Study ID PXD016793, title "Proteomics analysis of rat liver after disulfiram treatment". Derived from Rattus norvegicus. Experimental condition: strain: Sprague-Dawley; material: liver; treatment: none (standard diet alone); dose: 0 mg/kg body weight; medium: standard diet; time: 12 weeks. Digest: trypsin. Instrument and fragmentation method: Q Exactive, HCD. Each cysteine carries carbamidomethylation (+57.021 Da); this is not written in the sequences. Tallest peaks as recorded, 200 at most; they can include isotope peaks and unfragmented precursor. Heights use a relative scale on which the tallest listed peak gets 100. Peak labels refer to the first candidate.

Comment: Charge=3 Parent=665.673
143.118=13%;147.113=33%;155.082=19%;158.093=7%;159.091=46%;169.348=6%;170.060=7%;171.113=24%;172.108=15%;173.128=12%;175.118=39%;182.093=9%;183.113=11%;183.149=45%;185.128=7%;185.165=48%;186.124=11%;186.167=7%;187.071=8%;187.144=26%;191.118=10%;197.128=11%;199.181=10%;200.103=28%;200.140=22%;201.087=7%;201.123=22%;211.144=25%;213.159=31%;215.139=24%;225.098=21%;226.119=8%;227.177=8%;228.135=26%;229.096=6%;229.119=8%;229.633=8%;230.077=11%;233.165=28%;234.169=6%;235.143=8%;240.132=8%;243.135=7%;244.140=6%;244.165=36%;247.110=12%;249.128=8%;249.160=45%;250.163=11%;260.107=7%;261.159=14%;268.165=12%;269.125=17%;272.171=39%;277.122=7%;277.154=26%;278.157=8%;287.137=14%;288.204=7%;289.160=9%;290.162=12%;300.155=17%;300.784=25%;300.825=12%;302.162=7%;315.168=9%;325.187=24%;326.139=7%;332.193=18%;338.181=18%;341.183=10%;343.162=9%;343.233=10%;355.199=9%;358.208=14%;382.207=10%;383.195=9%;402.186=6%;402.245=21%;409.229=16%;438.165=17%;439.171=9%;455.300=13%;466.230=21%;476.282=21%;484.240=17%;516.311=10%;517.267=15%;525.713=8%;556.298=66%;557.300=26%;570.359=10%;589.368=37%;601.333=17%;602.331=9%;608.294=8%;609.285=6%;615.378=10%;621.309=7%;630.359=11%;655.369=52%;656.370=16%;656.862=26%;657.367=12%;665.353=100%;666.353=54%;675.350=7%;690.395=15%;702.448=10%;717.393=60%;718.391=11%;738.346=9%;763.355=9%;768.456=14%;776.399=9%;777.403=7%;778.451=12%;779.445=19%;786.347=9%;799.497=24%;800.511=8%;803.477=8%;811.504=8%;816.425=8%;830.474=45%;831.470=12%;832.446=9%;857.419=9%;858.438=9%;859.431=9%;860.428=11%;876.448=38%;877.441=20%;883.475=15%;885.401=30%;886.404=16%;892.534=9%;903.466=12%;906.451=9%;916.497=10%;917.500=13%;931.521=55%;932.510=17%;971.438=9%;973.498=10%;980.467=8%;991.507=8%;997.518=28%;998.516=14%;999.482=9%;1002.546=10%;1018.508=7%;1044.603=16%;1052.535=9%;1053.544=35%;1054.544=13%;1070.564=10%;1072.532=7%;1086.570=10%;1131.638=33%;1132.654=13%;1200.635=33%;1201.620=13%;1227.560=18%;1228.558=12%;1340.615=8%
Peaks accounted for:
| m/z | ion |
|---|---|
| 175.118 | y_1 |
| 272.171 | y_2 |
| 409.229 | y_3 |
| 556.298 | y_4 |
| 655.369 | y_5 |
| 768.456 | y_6 |
| 883.475 | y_7 |
| 997.518 | y_8 |
| 213.159 | b_2 |
| 738.346 | b_7 |
| 885.401 | b_8 |
| 1227.560 | b_11 |
| 158.093 | y_1-NH3 |
| 185.165 | a_2 |
| 186.167 | a_2 M+1 |
| 557.300 | y_4 M+1 |
| 656.370 | y_5 M+1 |
| 886.404 | b_8 M+1 |
| 998.516 | y_8 M+1 |
| 1228.558 | b_11 M+1 |
Ranking: {"VLEGHSDFINDLVFHPR": "confident, 99%"}
Molecular formula: C91H135N25O26
Bond coverage: 11 of 16
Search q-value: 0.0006
Taxon: Rattus norvegicus
Measured neutral mass: 1993.997 Da
Order not fixed by the main ion series: V1-L2, E3-D7